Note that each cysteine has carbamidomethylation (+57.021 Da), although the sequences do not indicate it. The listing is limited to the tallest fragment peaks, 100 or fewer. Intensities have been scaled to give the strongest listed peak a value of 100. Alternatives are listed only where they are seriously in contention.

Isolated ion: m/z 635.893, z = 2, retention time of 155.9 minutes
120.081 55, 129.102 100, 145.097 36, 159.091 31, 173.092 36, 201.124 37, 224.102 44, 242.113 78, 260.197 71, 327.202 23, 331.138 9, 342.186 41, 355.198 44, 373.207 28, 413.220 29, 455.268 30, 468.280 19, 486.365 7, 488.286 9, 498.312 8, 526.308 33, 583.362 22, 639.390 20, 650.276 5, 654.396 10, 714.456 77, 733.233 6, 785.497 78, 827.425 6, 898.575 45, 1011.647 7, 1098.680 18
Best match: ATSLIAPMLLKL
Reliability: 99%
Monoisotopic mass: 1269.7730 Da
Matched intensity: 66%
Backbone bonds with an ion: 7 of 11
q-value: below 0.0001
Protein's organism: Caenorhabditis elegans
Neutral mass: 1269.771 Da
What each peak is: y7 at 785.497 | b3-H2O at 242.113 | y6 at 714.456 | y2 at 260.197 | y8 at 898.575 | b4-H2O at 355.198 | internal PML at 342.186 | internal SL at 201.124 | b2 at 173.092 | a2 at 145.097 | internal PMLL at 455.268 | internal IAPM at 413.220 | b4 at 373.207 | internal PMLLK at 583.362 | b5-H2O at 468.280 | y10 at 1098.680 | y9 at 1011.647 | y4 at 486.365

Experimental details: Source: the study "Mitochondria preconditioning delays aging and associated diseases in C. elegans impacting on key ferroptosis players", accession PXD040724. The sample derives from Caenorhabditis elegans. Recorded for this sample: material: whole worms; extract: tryptic digest of worm lysate. Proteolysis was carried out with trypsin. The instrument was Q Exactive.